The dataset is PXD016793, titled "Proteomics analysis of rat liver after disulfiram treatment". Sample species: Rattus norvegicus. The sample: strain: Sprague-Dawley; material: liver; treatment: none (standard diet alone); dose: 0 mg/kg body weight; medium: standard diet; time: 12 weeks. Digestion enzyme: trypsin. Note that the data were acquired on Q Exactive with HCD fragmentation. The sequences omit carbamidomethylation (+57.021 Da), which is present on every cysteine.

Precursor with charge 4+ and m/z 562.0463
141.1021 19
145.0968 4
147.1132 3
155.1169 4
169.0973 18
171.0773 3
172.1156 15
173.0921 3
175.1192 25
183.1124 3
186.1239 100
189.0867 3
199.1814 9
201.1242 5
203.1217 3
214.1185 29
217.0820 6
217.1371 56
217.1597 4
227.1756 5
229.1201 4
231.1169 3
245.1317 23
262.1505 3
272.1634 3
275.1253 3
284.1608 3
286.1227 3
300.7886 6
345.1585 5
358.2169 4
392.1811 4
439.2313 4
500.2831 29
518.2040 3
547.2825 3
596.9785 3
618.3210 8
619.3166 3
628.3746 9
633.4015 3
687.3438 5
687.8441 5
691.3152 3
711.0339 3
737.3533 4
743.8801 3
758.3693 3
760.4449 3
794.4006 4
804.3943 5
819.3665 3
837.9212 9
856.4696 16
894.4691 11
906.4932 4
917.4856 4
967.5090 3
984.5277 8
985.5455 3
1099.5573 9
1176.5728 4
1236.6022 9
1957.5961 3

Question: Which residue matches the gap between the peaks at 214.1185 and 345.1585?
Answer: Subtraction gives 131.0400, which matches the residue mass of methionine (M) (131.0405).

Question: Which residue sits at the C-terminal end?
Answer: R, that is, arginine.

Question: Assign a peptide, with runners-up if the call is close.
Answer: NVMLLSTIHHDQPMKPLDR
How sure: 99%

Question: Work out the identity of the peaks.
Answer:
175.1192 → y1
500.2831 → y4
628.3746 → y5
856.4696 → y7
984.5277 → y8
1099.5573 → y9
1236.6022 → y10
687.3438 → y11++
794.4006 → y13++
837.9212 → y14++
894.4691 → y15++
711.0339 → y18+++
214.1185 → b2
345.1585 → b3
743.8801 → b13++
967.5090 → y8-NH3
186.1239 → a2
171.0773 → ST-H2O internal
183.1124 → LS-H2O internal
189.0867 → ST internal
199.1814 → LL-CO internal
201.1242 → LS internal
203.1217 → VM-CO internal
217.1371 → ML-CO internal
227.1756 → LL internal
229.1201 → LD internal
231.1169 → VM internal
245.1317 → ML internal
275.1253 → HH internal
358.2169 → MLL internal
439.2313 → STIH internal
687.8441 → y11++ 13C

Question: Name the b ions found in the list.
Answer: b2, b3 and b13.